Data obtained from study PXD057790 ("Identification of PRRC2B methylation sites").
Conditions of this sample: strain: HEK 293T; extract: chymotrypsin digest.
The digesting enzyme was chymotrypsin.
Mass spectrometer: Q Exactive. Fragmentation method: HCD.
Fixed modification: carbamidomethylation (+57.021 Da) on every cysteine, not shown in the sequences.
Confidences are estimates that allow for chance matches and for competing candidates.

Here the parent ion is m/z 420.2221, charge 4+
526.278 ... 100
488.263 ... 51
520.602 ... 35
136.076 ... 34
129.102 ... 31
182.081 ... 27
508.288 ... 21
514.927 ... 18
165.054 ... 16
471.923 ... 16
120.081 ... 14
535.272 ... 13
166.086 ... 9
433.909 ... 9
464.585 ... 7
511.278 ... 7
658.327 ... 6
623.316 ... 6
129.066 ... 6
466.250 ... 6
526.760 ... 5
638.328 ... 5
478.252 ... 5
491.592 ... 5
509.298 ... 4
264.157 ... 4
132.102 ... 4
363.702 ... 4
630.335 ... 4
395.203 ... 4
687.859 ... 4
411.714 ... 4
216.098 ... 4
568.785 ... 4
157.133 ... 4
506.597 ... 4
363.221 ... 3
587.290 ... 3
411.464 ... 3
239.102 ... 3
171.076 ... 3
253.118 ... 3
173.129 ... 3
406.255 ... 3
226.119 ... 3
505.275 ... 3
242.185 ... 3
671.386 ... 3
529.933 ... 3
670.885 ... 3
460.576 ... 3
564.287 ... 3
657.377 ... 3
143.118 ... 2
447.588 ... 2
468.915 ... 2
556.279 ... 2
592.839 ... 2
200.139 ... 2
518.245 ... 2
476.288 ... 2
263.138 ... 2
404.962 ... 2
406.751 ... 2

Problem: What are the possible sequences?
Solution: TNAVRDRELDLRGY (prob. 0.99)

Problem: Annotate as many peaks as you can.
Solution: immonium Y 136.076; y1 182.081; b2 216.098; y2 239.102; y3 395.203; y11+++ 464.585; y12+++ 488.263; y4 508.288; y8++ 511.278; y13+++ 526.278; y9++ 568.785; y5 623.316; y10-NH3++ 638.328; y11-NH3++ 687.859

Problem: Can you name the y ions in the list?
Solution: y1, y2, y3, y4, y5, y8, y9, y11, y12 and y13.

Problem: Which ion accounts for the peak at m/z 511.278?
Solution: m/z 511.278 is assigned as y8++, that is, the last 8 residues (RELDLRGY), charge 2+.

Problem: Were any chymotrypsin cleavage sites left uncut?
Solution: Yes; the enzyme missed 2, after L9 and L11.